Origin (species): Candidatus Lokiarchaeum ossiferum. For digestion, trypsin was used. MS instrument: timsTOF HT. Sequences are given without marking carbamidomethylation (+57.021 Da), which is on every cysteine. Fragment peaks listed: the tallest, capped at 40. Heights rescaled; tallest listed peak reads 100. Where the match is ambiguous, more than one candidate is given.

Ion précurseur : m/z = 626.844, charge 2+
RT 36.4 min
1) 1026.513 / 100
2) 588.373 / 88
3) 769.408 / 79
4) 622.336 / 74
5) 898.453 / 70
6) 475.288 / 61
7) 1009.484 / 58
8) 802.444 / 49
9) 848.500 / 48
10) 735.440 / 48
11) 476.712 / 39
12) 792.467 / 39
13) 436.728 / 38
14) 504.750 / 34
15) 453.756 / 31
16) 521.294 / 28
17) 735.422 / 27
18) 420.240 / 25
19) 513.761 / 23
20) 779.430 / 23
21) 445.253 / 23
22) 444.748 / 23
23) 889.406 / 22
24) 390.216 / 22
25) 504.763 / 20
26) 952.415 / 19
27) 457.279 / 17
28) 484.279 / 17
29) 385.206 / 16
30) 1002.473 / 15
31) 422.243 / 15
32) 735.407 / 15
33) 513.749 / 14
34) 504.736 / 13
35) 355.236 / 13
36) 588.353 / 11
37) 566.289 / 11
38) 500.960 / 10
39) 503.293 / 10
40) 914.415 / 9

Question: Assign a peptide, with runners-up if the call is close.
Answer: LIQEFTTSVSK [0.99]

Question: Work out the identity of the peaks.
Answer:
1026.513 y9
769.408 y7
622.336 y6
898.453 y8
1009.484 y9-NH3
504.750 y9-H2O^2
521.294 y5
420.240 y4
513.761 y9^2
484.279 b4
385.206 y7^2
355.236 b3

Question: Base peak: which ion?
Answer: mz=1026.513; ion=y9; description=the last 9 residues (QEFTTSVSK), charge 1+

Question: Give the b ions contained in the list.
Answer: b3 and b4.

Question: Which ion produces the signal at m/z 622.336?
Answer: m/z 622.336 is y6: the last 6 residues (TTSVSK), charge 1+.

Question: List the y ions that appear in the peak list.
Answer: y4, y5, y6, y7, y8 and y9.